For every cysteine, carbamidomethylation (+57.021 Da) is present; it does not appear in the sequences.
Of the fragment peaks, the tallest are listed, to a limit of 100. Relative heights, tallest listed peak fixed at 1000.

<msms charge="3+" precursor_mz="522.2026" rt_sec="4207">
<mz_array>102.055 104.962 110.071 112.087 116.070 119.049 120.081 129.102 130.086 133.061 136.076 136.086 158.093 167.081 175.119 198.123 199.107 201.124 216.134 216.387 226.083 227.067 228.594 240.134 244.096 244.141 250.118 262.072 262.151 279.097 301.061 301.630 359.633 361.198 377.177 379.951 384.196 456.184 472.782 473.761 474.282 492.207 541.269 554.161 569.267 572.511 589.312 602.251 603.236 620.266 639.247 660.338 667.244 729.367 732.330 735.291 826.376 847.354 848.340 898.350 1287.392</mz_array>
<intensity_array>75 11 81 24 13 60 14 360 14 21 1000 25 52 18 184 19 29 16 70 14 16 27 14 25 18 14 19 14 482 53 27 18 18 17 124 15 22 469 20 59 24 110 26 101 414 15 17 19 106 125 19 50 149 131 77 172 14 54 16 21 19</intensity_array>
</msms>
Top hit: S[Phospho]RDDLYDQDDSR
Conf.: 0.99
Modified residues: phosphorylation on S1; Chemical formula: C58H90N19O30P; Monoisotopic mass: 1563.5839 Da; Error: +1.3 ppm; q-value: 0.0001; Protein: Lipolysis-stimulated lipoprotein receptor (LSR, Q86X29); Position in protein: 530-541; Protein's organism: Homo sapiens
Ions assigned:
ion	m/z
imm R-NH3	112.087
imm Y	136.076
y1-NH3	158.093
y1	175.119
b4-H3PO4++	228.594
y2-H2O	244.141
y2	262.151
int YD	279.097
y5-H2O++	301.630
y6-NH3++	359.633
y3	377.177
b4-H3PO4	456.184
y4	492.207
b4	554.161
b5-H3PO4	569.267
y5-H2O	602.251
y5-NH3	603.236
y5	620.266
a5	639.247
b5	667.244
b6-H3PO4	732.330
y6	735.291
b7-H3PO4	847.354
y7	898.350

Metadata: The sample material stems from Homo sapiens. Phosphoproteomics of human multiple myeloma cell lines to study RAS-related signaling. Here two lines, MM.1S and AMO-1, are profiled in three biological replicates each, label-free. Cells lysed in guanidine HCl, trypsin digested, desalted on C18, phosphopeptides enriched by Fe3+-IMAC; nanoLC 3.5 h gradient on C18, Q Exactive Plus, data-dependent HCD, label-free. Recorded for this sample: health: multiple myeloma; strain: AMO-1; extract: phosphopeptide enrichment (Fe3+-IMAC). Proteolytic enzyme: trypsin. Acquired on Q Exactive Plus with HCD.